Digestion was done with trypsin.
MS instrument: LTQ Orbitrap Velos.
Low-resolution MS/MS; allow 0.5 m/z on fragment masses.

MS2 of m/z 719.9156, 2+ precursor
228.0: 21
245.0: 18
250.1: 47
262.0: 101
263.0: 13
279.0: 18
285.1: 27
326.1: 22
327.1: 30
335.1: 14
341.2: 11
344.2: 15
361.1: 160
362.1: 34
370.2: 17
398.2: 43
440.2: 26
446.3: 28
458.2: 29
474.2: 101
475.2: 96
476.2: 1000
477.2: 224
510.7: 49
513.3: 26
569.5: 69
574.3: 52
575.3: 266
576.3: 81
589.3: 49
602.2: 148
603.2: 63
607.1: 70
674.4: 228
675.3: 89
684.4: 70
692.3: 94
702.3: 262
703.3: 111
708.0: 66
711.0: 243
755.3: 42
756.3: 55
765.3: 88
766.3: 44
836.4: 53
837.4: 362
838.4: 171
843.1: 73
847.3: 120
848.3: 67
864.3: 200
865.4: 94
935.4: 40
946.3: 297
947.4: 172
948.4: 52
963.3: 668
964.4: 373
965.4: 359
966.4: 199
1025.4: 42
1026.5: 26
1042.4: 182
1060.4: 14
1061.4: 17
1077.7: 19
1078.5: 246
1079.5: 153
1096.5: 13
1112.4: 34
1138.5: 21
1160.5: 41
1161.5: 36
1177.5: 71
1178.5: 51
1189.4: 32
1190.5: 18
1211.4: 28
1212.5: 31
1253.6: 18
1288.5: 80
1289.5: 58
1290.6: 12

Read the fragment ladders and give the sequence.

The uncharged mass of the precursor at m/z 719.9156 (2+) is 1437.817 Da.

The y-ion series, read from the C-terminus, with a start of 19.018 (water plus a proton):
y2 250.1: +231.1 = maybe A + C(+57.02); order not shown
y4 476.2: +226.1 = maybe E + P, or L/I + L/I; order not shown
y5 575.3: +99.1 = V
y6 674.4: +99.1 = V
y7 837.4: +163.0 = Y
y9 1078.5: +241.1 = maybe K/Q + L/I; order not shown
Difference between MH+ and the last y ion: 360.3 = an unresolved gap

Reading the b ions from the N-terminus, with a proton (1.007) as the start:
b2 262.0: +261.0 = maybe C(+57.02) + T, or F + N, or M(+15.99) + N; order not shown
b3 361.1: +99.1 = V
b4 474.2: +113.1 = L/I
b5 602.2: +128.0 = K/Q
b6 765.3: +163.1 = Y
b7 864.3: +99.0 = V
b8 963.3: +99.0 = V
b10 1189.4: +226.1 = maybe E + P, or L/I + L/I; order not shown
b11 1288.5: +99.1 = V
The gap from the last b ion to the whole peptide (MH+, less water) is 132.3, which corresponds to an unresolved gap

From these steps alone: [261.0]VL(K/Q)YVV[226.1]V[132.3]. Any L could be I.

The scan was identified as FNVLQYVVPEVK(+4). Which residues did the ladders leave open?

Gap 261.0 -> FN (261.111)
Gap 226.1 -> PE (226.095)
Gap 132.3 -> K(+4) (132.120)
Its calculated mass is 1437.817 Da, and the precursor gives 1437.817.

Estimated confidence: high, 99%
Peak assignments: 245.0 = b2-17, 250.1 = y2, 262.0 = b2, 361.1 = b3, 446.3 = a4, 458.2 = y4-18, 474.2 = b4, 476.2 = y4, 477.2 = y4 isotope, 574.3 = a5, 575.3 = y5, 576.3 = y5 isotope, 589.3 = y10^2+, 602.2 = b5, 603.2 = b5 isotope, 674.4 = y6, 675.3 = y6 isotope, 711.0 = precursor-18^2+, 765.3 = b6, 766.3 = b6 isotope, 836.4 = a7, 837.4 = y7, 838.4 = y7 isotope, 847.3 = b7-17, 848.3 = b7-17 isotope, 864.3 = b7, 865.4 = b7 isotope, 935.4 = a8, 946.3 = b8-17, 947.4 = b8-17 isotope, 963.3 = b8, 964.4 = b8 isotope, 1042.4 = b9-18, 1078.5 = y9, 1079.5 = y9 isotope, 1189.4 = b10, 1190.5 = b10 isotope, 1288.5 = b11, 1289.5 = b11 isotope